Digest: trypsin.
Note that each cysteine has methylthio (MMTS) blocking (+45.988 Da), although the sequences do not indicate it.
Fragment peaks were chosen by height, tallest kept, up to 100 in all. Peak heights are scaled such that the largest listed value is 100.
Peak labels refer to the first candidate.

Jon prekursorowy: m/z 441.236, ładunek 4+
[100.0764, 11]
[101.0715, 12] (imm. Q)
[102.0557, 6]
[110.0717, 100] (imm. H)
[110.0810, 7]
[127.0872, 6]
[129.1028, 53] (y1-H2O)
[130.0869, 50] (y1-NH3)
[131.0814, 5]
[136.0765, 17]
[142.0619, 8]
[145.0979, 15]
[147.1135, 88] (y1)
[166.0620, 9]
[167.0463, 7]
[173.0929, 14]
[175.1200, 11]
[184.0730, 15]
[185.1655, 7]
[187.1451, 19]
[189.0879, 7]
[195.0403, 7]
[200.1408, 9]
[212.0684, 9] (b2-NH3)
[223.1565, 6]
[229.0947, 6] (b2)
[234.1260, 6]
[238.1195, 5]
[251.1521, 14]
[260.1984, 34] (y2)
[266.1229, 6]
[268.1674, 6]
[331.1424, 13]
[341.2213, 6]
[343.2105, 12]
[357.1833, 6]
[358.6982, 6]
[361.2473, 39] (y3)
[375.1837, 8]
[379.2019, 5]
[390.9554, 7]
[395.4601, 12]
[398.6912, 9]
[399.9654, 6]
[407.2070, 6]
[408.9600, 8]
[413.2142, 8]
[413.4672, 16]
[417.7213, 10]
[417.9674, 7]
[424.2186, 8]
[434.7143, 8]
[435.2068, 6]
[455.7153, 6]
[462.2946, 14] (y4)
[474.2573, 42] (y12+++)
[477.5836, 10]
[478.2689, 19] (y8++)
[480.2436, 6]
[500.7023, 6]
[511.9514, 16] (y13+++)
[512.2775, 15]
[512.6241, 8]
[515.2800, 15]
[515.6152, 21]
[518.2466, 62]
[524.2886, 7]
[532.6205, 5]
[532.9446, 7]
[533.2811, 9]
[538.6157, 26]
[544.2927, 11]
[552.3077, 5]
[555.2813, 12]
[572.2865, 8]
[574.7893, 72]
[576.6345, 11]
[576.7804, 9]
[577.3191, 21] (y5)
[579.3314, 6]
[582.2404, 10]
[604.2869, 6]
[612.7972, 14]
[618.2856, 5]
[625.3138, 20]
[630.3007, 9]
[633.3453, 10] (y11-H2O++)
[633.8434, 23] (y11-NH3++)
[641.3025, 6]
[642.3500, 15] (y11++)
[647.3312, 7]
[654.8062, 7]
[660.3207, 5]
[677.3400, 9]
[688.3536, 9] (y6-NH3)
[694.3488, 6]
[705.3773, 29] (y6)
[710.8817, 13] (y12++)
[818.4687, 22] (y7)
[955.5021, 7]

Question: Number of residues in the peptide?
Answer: Number of residues: 15.

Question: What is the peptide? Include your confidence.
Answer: NNLHQSIHIQDTTIK
Confidence: almost certain, 99%

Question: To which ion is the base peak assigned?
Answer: That peak, m/z 110.0717, is imm. H: the immonium ion of histidine.

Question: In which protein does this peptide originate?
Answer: Mitochondrial translation optimization protein 1 (MTO1, P53070), residues 298 to 312.

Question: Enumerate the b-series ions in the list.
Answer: b2.